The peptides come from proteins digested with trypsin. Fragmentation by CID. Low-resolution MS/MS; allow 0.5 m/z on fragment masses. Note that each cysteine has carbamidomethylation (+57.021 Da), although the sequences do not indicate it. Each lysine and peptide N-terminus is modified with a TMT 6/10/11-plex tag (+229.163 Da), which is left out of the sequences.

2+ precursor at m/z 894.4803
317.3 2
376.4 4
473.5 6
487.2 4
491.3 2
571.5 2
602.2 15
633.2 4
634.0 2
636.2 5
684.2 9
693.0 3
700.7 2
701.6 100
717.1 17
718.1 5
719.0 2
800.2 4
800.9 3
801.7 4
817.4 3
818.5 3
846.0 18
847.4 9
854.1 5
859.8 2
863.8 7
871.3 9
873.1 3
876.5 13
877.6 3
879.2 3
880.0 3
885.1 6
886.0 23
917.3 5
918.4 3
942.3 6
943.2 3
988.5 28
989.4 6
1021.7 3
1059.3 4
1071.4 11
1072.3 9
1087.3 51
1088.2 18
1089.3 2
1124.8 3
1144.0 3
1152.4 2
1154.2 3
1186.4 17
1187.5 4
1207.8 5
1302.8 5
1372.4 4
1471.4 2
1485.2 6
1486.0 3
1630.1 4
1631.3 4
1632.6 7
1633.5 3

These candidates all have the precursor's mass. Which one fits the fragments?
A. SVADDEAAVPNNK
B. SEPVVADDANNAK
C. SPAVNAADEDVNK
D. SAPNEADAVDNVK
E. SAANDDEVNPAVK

The answer is SVADDEAAVPNNK, option A.

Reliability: almost certain
Assigned peaks: 487.2 (b3), 602.2 (b4), 684.2 (y4-NH3), 717.1 (b5), 718.1 (b5 iso1), 800.2 (y5), 871.3 (y6), 886.0 (p-NH3++), 917.3 (b7), 918.4 (b7 iso1), 942.3 (y7), 943.2 (y7 iso1), 1059.3 (a9), 1071.4 (y8), 1072.3 (y8 iso1), 1087.3 (b9), 1088.2 (b9 iso1), 1186.4 (y9), 1187.5 (y9 iso1), 1372.4 (y11)